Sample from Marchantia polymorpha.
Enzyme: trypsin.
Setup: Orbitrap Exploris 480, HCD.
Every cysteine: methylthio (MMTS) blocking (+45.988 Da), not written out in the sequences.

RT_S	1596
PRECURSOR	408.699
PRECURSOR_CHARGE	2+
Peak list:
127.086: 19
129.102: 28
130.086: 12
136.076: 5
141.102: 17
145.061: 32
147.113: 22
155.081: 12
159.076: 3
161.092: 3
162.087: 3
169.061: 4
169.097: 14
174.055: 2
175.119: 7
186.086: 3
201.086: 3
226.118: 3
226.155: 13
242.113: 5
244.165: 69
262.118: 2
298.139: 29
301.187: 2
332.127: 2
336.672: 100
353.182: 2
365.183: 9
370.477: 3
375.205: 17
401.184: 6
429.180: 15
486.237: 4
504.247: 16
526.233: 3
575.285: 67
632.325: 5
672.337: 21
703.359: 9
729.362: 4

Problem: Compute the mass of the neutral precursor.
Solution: First m/z − 1.00728, then × 2: 815.383 Da.

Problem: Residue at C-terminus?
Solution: Lysine, symbol K.

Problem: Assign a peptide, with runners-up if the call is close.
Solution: SGPAEMPK (prob. 99%)

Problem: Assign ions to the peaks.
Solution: internal GP-CO at 127.086 | y1-H2O at 129.102 | y1-NH3 at 130.086 | internal PA-CO at 141.102 | b2 at 145.061 | y1 at 147.113 | internal GP at 155.081 | internal PA at 169.097 | internal AE at 201.086 | internal GPA at 226.118 | y2-H2O at 226.155 | b3 at 242.113 | y2 at 244.165 | internal PAE at 298.139 | internal AEM at 332.127 | y6^2+ at 336.672 | y7^2+ at 365.183 | y3 at 375.205 | internal PAEM at 429.180 | y4-H2O at 486.237 | y4 at 504.247 | internal PAEMP at 526.233 | y5 at 575.285 | y6 at 672.337 | y7 at 729.362

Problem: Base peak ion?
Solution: m/z 336.672 is identified as y6^2+, representing the last 6 residues (PAEMPK), charge 2+.

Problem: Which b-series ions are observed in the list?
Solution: b2 and b3.